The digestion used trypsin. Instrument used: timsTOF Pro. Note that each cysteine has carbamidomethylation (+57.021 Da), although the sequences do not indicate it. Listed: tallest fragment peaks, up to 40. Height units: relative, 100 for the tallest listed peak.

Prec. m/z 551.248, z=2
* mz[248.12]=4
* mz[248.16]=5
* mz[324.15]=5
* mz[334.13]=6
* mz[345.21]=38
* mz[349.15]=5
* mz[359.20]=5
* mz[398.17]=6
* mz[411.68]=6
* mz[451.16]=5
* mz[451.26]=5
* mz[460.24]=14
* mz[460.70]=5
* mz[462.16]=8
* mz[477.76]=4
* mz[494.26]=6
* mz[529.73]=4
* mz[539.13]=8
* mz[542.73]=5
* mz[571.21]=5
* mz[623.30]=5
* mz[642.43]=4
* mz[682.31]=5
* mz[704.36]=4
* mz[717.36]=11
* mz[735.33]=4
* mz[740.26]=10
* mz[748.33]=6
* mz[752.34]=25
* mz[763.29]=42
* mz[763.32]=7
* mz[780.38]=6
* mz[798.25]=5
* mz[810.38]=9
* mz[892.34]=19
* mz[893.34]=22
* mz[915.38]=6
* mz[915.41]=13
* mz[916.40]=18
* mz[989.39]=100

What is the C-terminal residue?
K (lysine).

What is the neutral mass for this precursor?
1100.481 Da [(m/z − 1.00728) × 2].

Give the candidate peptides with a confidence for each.
WYEYDPTK
Posterior probability: 0.99

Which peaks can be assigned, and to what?
* 248.16 = y2
* 345.21 = y3
* 460.24 = y4
* 542.73 = precursor-NH3^2+
* 623.30 = y5
* 735.33 = y6-NH3
* 752.34 = y6
* 915.41 = y7

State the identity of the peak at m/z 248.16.
m/z 248.16 is labelled y2, which refers to the last 2 residues (TK), charge 1+.

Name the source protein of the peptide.
Probable acyl-CoA desaturase (SPCC1281.06c, O94523), residues 300 to 307.

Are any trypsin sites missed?
It has none.

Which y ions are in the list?
y2, y3, y4, y5, y6 and y7.